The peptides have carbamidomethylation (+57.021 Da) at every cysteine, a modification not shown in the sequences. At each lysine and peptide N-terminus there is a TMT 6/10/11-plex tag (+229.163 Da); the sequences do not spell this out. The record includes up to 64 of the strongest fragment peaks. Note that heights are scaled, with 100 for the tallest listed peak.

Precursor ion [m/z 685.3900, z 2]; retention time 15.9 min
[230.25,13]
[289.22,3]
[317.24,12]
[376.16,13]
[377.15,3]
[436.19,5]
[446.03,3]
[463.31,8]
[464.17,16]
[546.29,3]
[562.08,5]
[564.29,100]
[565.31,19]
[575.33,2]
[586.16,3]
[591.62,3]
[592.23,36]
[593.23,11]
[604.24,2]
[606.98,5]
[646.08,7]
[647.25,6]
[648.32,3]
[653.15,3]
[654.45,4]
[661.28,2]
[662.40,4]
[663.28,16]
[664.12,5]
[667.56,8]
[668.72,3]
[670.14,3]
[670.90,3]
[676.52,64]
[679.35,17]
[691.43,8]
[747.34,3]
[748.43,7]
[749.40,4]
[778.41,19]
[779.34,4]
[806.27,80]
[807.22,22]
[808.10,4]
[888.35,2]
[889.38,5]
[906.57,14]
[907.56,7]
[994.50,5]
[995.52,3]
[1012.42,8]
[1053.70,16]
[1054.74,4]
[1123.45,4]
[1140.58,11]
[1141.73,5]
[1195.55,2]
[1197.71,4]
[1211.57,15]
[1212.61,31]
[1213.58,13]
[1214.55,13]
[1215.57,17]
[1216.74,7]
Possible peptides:
1. SFQVDTSK - 0.99
Mods: only the fixed ones | Calculated mass: 1368.7655 Da | Error: -0.0 ppm | Explained intensity: 66% | Bonds covered: 7 of 7 | Species: Homo sapiens | Termini: one end was not made by the enzyme | Residues the ladder does not order: none
Peaks accounted for: 376.16: y1+, 463.31: y2+, 679.35: y4+, 778.41: y5+, 906.57: y6+, 1053.70: y7+, 317.24: b1+, 464.17: b2+, 592.23: b3+, 691.43: b4+, 806.27: b5+, 994.50: b7+, 546.29: y3-H2O+, 661.28: y4-H2O+, 662.40: y4-NH3+, 888.35: y6-H2O+, 575.33: b3-NH3+, 289.22: a1+, 436.19: a2+, 663.28: a4+, 564.29: y3+ or a3+, 676.52: p-H2O++, 377.15: y1+ iso1, 593.23: b3+ iso1, 779.34: y5+ iso1, 807.22: b5+ iso1, 995.52: b7+ iso1, 1054.74: y7+ iso1

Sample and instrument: Sampled organism(s): Homo sapiens. Experimental condition: material: cells (streptavidin-enriched proximity-labeled proteins); genotype: doxycycline-inducible AT1R-APEX overexpression; extract: biotin-streptavidin enrichment; method: TMT multiplexed labeling, Orbitrap. Proteins were cut into peptides with trypsin. Method used for fragmentation: CID. Fragments were measured at unit resolution, so match them within 0.5 m/z.